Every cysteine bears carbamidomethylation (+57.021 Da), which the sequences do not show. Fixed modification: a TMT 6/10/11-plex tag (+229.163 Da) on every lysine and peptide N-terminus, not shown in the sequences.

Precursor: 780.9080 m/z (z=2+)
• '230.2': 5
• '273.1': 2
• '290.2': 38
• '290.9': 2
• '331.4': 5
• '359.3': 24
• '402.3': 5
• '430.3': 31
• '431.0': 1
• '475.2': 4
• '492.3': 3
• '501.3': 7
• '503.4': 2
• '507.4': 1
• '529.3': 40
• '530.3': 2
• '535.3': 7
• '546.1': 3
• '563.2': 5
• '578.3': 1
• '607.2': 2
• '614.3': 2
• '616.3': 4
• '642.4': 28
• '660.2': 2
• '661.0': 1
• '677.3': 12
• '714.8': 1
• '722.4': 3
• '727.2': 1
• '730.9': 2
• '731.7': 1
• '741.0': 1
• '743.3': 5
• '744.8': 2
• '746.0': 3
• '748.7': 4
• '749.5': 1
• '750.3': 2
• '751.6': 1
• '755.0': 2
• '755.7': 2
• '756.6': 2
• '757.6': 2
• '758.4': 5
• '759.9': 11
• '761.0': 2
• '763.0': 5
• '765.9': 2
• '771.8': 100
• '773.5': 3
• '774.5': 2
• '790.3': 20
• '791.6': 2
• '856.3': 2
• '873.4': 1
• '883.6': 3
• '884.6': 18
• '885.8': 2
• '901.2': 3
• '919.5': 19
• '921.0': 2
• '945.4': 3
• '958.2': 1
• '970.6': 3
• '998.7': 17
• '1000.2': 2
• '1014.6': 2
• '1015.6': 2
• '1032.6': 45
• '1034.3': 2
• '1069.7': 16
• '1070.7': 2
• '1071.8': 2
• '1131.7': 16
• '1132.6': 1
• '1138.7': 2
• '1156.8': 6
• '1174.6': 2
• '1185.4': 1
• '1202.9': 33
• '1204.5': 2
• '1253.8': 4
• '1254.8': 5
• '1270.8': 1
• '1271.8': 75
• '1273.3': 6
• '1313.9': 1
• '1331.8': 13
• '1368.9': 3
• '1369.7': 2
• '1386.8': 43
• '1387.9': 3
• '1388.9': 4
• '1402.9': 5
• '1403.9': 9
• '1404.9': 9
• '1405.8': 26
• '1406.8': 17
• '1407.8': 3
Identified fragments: {"y2 +DR": 290.2, "y4 +SD": 492.3, "y5 +A": 563.2, "y6 +N": 677.3, "y7 +L": 790.3, "y8 +E": 919.5, "y9 +L": 1032.6, "y10 +V": 1131.7, "y11 +A": 1202.9, "b1 +E": 359.3, "b2 +A": 430.3, "b3 +V": 529.3, "b4 +L": 642.4, "b6 +EL": 884.6, "b7 +N": 998.7, "b8 +A": 1069.7, "b9 +S": 1156.8, "b10 +D": 1271.8, "b11 +D": 1386.8, "y2-NH3": 273.1, "y4-NH3": 475.2, "y7-NH3": 773.5, "b9-H2O": 1138.7, "b10-H2O": 1253.8, "b10-NH3": 1254.8, "b11-H2O": 1368.9, "a1": 331.4, "a2": 402.3, "a3": 501.3, "a7": 970.6, "precursor-H2O++": 771.8, "b3 iso1": 530.3, "b6 iso1": 885.8, "b8 iso1": 1070.7, "y10 iso1": 1132.6, "b11 iso1": 1387.9}
Possible peptides: {"EAVLELNASDDR": "secure"}
PTMs: only the fixed ones | Molecular formula: C62[13C]4H110N17[15N]O25 | Monoisotopic mass: 1559.7994 Da | Intensity explained: 74% | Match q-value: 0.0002 | Species: Paratrimastix pyriformis | Neutral mass: 1559.801 Da | Stretches of unproven order: none

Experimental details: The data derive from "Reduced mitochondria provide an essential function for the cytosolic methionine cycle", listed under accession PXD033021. Sample organism: Paratrimastix pyriformis. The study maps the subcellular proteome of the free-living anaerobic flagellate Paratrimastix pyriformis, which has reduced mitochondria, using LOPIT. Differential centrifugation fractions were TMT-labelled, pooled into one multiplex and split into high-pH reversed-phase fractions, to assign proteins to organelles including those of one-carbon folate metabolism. Sample details: material: cells; tmt channels: differential centrifugation subcellular fractions (LOPIT). The peptides come from proteins digested with trypsin. Instrument: Orbitrap Fusion; fragmentation: CID. The fragment scans are low resolution (about ±0.5 m/z).